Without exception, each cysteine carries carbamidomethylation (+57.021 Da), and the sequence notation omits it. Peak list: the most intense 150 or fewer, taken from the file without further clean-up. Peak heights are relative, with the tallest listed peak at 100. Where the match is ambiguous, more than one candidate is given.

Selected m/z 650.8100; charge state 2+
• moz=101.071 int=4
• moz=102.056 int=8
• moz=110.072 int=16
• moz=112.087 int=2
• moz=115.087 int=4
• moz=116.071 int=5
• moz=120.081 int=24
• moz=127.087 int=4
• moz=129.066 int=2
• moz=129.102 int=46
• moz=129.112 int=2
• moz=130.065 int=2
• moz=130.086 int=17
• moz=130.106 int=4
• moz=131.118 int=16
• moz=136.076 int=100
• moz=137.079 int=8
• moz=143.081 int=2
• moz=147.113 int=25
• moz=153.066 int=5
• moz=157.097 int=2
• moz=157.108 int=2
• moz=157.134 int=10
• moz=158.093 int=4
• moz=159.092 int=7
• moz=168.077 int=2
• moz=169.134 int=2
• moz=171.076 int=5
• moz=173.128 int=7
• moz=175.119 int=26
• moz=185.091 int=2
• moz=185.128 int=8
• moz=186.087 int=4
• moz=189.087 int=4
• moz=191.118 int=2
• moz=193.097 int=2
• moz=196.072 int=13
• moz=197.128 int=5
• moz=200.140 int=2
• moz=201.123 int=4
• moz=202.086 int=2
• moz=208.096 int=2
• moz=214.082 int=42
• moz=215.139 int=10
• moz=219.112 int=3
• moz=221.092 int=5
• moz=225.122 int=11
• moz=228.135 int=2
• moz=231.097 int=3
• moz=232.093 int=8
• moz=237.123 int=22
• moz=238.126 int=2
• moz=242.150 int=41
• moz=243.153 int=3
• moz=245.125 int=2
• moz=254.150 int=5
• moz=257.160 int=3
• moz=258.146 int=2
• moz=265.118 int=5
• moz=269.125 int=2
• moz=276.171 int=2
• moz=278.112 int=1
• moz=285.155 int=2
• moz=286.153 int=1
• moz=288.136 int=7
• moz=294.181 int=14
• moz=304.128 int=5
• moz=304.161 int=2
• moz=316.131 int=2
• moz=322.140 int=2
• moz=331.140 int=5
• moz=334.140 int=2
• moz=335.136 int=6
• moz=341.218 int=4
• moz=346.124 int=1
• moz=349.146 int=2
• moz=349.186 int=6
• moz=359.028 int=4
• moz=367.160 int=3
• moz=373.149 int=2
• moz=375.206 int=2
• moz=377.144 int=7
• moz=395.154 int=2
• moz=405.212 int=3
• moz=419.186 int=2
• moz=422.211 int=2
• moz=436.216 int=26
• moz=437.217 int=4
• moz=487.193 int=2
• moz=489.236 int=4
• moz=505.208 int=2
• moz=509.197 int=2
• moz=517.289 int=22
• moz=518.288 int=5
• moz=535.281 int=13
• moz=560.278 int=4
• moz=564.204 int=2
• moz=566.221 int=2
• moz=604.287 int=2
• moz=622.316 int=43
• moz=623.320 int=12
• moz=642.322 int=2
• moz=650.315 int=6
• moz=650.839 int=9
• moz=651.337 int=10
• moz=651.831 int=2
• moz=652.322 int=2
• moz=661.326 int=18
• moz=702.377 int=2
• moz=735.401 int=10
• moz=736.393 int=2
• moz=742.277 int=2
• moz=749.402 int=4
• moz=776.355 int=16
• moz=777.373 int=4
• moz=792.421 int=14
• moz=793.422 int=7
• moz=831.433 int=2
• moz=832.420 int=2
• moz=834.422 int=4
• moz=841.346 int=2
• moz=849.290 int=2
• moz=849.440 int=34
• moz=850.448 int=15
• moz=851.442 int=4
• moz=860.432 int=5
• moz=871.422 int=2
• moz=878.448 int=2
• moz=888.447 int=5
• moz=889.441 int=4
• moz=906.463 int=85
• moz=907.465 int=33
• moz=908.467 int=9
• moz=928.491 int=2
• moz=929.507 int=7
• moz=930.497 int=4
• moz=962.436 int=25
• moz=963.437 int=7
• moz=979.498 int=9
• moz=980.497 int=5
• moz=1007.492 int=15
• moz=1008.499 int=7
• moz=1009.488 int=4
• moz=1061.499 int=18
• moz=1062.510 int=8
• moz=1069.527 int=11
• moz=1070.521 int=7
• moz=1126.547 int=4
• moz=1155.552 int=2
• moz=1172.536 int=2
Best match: (carb)-STYGGGLSVSSSR (near certain, 99%)
Monoisotopic mass: 1299.6055 Da
Mass error: -0.0 ppm
Intensity explained: 49%
Backbone bonds with an ion: 10 of 12
Measured neutral mass: 1299.605 Da
Order not shown by the fragments: S1-T2
Peak labels:
- 112.087: imm(R-NH3)
- 129.112: imm(R)
- 136.076: imm(Y)
- 137.079: imm(Y) 13C
- 157.108: y1-H2O
- 158.093: y1-NH3
- 173.128: internal LS-CO
- 175.119: y1
- 193.097: internal YG-CO
- 201.123: internal LS
- 214.082: b2-H2O
- 221.092: internal YG
- 228.135: internal GGL
- 232.093: b2
- 237.123: internal TY-CO
- 238.126: internal TY-CO 13C
- 245.125: y2-NH3
- 258.146: internal GLS
- 265.118: internal TY
- 278.112: internal YGG
- 285.155: internal GGGL
- 304.128: internal TYG-H2O
- 322.140: internal TYG
- 335.136: internal YGGG
- 349.186: y3
- 367.160: a3
- 377.144: b3-H2O
- 395.154: b3
- 419.186: y4-NH3
- 436.216: y4
- 437.217: y4 13C
- 509.197: b5
- 535.281: y5
- 566.221: b6
- 622.316: y6
- 623.320: y6 13C
- 735.401: y7
- 792.421: y8
- 793.422: y8 13C
- 831.433: y9-H2O
- 832.420: y9-NH3
- 849.440: y9
- 850.448: y9 13C
- 888.447: y10-H2O
- 906.463: y10
- 907.465: y10 13C
- 908.467: y10 13C2
- 1069.527: y11
- 1070.521: y11 13C

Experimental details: The sample under study is from Homo sapiens. Sample details: material: lung tissue; clinical group: lung squamous cell carcinoma tumor; method: label-free LC-MS/MS, Q Exactive, basic reversed-phase fractionation; fraction: bRPLC fraction 10. Dissociation method: HCD.